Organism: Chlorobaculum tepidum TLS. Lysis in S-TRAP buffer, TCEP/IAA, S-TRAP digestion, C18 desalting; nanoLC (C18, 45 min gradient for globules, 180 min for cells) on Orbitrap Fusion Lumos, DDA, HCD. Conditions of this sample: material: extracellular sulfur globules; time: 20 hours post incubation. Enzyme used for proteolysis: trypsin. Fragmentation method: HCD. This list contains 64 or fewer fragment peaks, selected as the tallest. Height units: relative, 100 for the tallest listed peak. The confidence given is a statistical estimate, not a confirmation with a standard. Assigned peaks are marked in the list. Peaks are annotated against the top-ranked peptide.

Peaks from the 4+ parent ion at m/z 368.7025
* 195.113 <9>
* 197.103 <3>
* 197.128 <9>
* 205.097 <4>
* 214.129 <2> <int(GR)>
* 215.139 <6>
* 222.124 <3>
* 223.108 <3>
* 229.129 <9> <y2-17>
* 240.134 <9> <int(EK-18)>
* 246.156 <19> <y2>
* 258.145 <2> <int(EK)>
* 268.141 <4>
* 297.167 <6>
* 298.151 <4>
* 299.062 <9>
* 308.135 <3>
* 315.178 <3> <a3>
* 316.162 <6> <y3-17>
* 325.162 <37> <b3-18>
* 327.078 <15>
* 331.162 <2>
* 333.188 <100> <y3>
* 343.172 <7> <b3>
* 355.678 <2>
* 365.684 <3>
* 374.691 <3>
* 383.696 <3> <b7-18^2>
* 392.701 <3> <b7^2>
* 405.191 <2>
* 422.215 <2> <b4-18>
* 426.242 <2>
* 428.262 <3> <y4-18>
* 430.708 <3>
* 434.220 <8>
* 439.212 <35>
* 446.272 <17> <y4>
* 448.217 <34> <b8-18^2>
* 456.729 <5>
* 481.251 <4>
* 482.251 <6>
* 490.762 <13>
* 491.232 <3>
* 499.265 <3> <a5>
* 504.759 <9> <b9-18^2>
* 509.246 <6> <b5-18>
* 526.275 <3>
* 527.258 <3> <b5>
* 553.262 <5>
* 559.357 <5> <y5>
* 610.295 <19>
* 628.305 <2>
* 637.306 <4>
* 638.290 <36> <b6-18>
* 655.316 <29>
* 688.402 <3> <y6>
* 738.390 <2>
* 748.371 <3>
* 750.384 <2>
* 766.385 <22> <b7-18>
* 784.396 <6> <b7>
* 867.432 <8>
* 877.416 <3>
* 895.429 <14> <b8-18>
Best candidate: EGRPSEKEILSAR
Reliability: 99%
Mods: none
Mass error: +1.2 ppm
Intensity explained: 60%
Bond coverage: 7 of 12
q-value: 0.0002
Protein: Polyribonucleotide nucleotidyltransferase (pnp, Q8KBY3)
Location: 81-93
Residues whose order the peaks leave open: E1-R3, P4-S5, E6-K7, A12-R13